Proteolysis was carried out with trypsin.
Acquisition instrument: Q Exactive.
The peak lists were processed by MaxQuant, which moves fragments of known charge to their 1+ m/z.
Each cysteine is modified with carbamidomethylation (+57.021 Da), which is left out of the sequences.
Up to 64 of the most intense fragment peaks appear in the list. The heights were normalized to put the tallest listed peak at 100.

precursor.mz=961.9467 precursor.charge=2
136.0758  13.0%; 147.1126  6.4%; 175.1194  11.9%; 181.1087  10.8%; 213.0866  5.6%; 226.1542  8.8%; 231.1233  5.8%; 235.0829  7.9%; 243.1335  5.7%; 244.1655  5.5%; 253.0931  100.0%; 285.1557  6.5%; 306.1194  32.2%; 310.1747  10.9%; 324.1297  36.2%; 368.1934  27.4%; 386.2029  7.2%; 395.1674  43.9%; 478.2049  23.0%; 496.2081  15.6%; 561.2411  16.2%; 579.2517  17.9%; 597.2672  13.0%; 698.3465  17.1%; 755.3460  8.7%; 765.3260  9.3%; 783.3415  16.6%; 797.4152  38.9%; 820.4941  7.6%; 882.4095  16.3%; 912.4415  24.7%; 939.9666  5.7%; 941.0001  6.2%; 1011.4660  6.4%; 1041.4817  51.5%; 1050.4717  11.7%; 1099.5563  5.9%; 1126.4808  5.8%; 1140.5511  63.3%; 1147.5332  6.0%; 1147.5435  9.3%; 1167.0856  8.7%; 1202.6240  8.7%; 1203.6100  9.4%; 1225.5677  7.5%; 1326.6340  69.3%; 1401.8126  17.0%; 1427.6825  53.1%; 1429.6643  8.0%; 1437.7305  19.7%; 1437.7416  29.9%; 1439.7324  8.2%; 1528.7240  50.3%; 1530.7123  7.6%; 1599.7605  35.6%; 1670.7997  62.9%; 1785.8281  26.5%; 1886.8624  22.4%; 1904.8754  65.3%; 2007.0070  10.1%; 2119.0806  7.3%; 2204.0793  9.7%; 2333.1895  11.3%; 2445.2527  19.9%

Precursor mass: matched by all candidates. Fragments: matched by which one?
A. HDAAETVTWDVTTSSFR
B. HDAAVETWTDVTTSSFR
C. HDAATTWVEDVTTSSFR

C: HDAATTWVEDVTTSSFR. Matched ions (b and y): 14 for A, 15 for B and 19 for C.

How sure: 99%
Ions assigned: 175.1194: y(1), 235.0829: b(2)-H2O, 253.0931: b(2), 306.1194: b(3)-H2O, 324.1297: b(3), 395.1674: b(4), 478.2049: b(5)-H2O, 579.2517: b(6)-H2O, 597.2672: b(6), 698.3465: y(6), 755.3460: a(7), 765.3260: b(7)-H2O, 783.3415: b(7), 797.4152: y(7), 882.4095: b(8), 912.4415: y(8), 1041.4817: y(9), 1126.4808: b(10), 1140.5511: y(10), 1326.6340: y(11), 1427.6825: y(12), 1528.7240: y(13), 1599.7605: y(14), 1670.7997: y(15), 1785.8281: y(16)